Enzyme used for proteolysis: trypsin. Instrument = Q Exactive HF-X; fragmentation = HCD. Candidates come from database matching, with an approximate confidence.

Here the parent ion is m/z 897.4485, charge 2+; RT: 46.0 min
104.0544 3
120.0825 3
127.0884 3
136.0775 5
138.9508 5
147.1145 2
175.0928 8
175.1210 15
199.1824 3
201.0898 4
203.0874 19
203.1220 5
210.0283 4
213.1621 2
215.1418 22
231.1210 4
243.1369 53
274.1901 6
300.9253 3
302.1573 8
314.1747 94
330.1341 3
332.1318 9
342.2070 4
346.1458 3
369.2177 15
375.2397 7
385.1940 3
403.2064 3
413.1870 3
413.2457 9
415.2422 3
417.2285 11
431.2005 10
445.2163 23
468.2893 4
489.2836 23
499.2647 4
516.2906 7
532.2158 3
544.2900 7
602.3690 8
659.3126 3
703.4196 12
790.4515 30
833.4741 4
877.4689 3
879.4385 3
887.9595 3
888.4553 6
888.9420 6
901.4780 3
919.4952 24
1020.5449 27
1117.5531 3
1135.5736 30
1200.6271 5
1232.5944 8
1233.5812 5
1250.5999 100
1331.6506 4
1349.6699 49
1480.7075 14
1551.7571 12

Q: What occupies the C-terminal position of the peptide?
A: Arginine [R].

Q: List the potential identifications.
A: LEAMVDDTESTINTVR
ID confidence: 0.99
Close rivals: none

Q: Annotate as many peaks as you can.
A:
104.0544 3 M immonium
120.0825 3 unassigned
127.0884 3 unassigned
136.0775 5 unassigned
138.9508 5 unassigned
147.1145 2 unassigned
175.0928 8 int. AM-CO
175.1210 15 y1
199.1824 3 unassigned
201.0898 4 int. EA
203.0874 19 int. AM
203.1220 5 int. MV-CO
210.0283 4 unassigned
213.1621 2 unassigned
215.1418 22 a2
231.1210 4 int. MV
243.1369 53 b2
274.1901 6 y2
300.9253 3 unassigned
302.1573 8 int. AMV
314.1747 94 b3
330.1341 3 int. VDD
332.1318 9 int. EAM
342.2070 4 unassigned
346.1458 3 int. MVD
369.2177 15 unassigned
375.2397 7 y3
385.1940 3 unassigned
403.2064 3 unassigned
413.1870 3 unassigned
413.2457 9 unassigned
415.2422 3 unassigned
417.2285 11 unassigned
431.2005 10 int. EAMV
445.2163 23 b4
468.2893 4 unassigned
489.2836 23 y4
499.2647 4 unassigned
516.2906 7 a5
532.2158 3 unassigned
544.2900 7 b5
602.3690 8 y5
659.3126 3 b6
703.4196 12 y6
790.4515 30 y7
833.4741 4 unassigned
877.4689 3 unassigned
879.4385 3 unassigned
887.9595 3 unassigned
888.4553 6 unassigned
888.9420 6 unassigned
901.4780 3 y8-H2O
919.4952 24 y8
1020.5449 27 y9
1117.5531 3 y10-H2O
1135.5736 30 y10
1200.6271 5 unassigned
1232.5944 8 y11-H2O
1233.5812 5 y11-NH3
1250.5999 100 y11
1331.6506 4 y12-H2O
1349.6699 49 y12
1480.7075 14 y13
1551.7571 12 y14

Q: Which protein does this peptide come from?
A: Septation ring formation regulator EzrA (ezrA, A0ABS7V274, Leuconostoc gelidum), residues 110 to 125 (not unique: other genes encoding it, 1).

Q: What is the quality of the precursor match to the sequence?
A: Calculated m/z: 897.4329; error: +17.4 ppm.

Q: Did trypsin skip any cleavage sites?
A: No missed cleavages.